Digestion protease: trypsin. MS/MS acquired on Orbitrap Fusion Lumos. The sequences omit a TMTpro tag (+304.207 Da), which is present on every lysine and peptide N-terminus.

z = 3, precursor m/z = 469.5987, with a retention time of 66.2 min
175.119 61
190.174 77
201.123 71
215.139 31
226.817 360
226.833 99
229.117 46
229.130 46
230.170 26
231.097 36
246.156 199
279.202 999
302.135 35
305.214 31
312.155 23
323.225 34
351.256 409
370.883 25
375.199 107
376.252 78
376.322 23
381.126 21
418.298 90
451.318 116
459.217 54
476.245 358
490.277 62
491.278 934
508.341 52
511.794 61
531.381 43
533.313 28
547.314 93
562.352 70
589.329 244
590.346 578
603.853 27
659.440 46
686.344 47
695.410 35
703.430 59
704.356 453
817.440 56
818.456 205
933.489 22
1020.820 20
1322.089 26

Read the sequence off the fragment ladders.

The precursor, m/z 469.5987 with charge state 3+, has neutral mass 1405.774 Da.

y series, read from the C-terminus, beginning at water plus a proton (19.018):
y1 175.119: +156.101 = R
y2 246.156: +71.037 = A
y3 375.199: +129.043 = E
y4 476.245: +101.046 = T
y5 589.329: +113.084 = L/I
y6 704.356: +115.027 = D
y7 817.440: +113.084 = L/I
Last y ion to whole peptide (MH+): 589.34 = a gap that could be E + R, or V + W, after taking off the terminal +304.21

The b-ion series, read from the N-terminus, with a start of 1.007 (one proton):
b1 376.252: +375.245 = A with the terminal +304.21
b2 491.278: +115.026 = D
b3 590.346: +99.068 = V
b4 703.430: +113.084 = L/I
b5 818.456: +115.026 = D

The assignment is ADVLDITEAR, and calculation gives its mass as 1405.774 Da. Telling L from I takes more than these masses.

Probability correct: 0.99
Marked peaks: 491.278 is b2; 590.346 is b3; 704.356 is y6; 476.245 is y4; 589.329 is y5; 818.456 is b5; 246.156 is y2; 375.199 is y3; 376.252 is b1; 201.123 is internal LD-CO; 562.352 is a3; 175.119 is y1; 703.430 is b4; 817.440 is y7; 459.217 is y4-NH3; 686.344 is y6-H2O; 229.130 is y2-NH3; 229.117 is internal LD; 231.097 is internal TE; 302.135 is internal TEA; 215.139 is internal IT; 305.214 is whole tag